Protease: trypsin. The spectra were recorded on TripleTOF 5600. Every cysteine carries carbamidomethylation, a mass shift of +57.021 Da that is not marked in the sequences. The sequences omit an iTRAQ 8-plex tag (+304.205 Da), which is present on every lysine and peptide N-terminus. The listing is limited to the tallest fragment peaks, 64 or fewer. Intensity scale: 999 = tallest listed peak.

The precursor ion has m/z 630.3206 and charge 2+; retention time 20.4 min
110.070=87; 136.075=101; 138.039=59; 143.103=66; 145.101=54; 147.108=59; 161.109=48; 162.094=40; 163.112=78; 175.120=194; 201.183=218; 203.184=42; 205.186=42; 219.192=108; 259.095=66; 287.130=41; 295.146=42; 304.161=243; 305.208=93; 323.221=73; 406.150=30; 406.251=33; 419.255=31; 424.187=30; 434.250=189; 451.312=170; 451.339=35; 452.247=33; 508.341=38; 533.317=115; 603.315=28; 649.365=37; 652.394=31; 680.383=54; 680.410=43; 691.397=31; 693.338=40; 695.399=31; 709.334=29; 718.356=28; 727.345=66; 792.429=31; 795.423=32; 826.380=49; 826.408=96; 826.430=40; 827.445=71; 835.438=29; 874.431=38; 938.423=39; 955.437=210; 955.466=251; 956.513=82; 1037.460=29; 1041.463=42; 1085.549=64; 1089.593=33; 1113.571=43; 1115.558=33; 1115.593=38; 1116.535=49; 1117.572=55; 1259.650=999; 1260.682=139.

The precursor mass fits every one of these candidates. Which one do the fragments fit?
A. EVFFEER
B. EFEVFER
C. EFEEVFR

A, peptide EVFFEER.

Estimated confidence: 98%
Annotated peaks: 175.120 y1 | 287.130 y2-NH3 | 304.161 y2 | 424.187 internal FFE | 434.250 b1 | 533.317 b2 | 652.394 a3 | 680.383 b3 | 709.334 y5-H2O | 727.345 y5 | 826.408 y6 | 827.445 b4 | 956.513 b5 | 1085.549 b6 | 1259.650 prec